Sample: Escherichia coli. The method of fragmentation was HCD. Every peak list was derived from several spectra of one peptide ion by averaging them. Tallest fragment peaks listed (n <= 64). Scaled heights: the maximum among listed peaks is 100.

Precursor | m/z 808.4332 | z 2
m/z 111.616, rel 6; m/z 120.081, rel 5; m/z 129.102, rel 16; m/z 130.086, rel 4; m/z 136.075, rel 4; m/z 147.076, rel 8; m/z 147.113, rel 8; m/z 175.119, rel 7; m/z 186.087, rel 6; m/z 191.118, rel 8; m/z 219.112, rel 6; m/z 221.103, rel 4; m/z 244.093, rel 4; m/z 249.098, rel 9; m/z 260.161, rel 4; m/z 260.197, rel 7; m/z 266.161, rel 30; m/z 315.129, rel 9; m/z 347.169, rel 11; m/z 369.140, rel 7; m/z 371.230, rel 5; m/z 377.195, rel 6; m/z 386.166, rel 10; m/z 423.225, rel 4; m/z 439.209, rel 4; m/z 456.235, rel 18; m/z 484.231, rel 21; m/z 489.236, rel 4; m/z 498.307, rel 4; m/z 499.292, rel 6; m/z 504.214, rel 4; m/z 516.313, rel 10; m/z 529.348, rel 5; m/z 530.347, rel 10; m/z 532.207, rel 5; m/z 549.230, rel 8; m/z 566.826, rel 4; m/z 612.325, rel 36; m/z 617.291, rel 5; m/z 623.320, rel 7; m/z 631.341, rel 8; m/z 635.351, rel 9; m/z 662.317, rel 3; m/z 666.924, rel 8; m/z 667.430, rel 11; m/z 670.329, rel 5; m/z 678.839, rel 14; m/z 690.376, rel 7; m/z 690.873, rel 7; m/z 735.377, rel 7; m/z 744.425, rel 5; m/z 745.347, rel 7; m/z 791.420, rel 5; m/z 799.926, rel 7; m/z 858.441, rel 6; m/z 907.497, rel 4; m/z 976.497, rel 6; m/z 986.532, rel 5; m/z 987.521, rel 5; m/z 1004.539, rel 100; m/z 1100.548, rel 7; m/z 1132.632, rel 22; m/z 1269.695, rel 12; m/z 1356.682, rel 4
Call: AFQHKPYLDQQLK (secure)
Modifications: none | Calculated mass: 1614.8518 Da | Share of listed intensity explained: 74% | Bonds covered: 10 of 12 | Taxon: Escherichia coli | Stretches of unproven order: A1-F2
Fragment ions: [(120.081, "imm F"), (129.102, "y1-H2O"), (130.086, "y1-NH3"), (136.075, "imm Y"), (147.113, "y1"), (191.118, "a2"), (219.112, "b2"), (244.093, "int. DQ"), (260.197, "y2"), (266.161, "int. HK"), (347.169, "b3"), (371.230, "y3-NH3"), (456.235, "a4"), (484.231, "b4"), (489.236, "int. PYLD"), (498.307, "y4-H2O"), (499.292, "y4-NH3"), (516.313, "y4"), (566.826, "y9++"), (612.325, "b5"), (617.291, "int. PYLDQ"), (631.341, "y5"), (635.351, "y10++"), (670.329, "b11-NH3++"), (678.839, "b11++"), (690.376, "y11-H2O++"), (690.873, "y11-NH3++"), (735.377, "b12++"), (744.425, "y6"), (745.347, "int. PYLDQQ"), (799.926, "precursor-NH3++"), (907.497, "y7"), (986.532, "y8-H2O"), (987.521, "y8-NH3"), (1004.539, "y8"), (1100.548, "b9"), (1132.632, "y9"), (1269.695, "y10"), (1356.682, "b11")]